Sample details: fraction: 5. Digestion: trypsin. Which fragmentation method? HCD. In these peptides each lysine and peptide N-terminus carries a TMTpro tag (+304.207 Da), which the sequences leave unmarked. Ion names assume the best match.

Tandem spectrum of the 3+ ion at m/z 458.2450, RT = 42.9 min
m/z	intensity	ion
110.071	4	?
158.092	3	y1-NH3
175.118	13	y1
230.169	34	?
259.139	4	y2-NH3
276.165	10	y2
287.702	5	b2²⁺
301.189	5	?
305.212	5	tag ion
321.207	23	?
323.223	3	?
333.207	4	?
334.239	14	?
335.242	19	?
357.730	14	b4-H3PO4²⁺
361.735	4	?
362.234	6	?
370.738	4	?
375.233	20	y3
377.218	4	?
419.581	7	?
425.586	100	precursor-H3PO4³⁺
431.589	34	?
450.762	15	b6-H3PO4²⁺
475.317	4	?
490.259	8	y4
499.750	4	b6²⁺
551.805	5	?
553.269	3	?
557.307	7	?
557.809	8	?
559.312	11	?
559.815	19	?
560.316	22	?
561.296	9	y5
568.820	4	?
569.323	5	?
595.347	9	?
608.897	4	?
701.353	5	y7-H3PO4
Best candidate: LRGT(+79.97)ADVTR, 98%
Molecular formula: C48[13C]7H99N16[15N]2O20P
Theoretical neutral mass: 1371.7196 Da
Error: -4.7 ppm
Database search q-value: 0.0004
Measured neutral mass: 1371.713 Da
Order taken from the database: L1-R2, G3-T4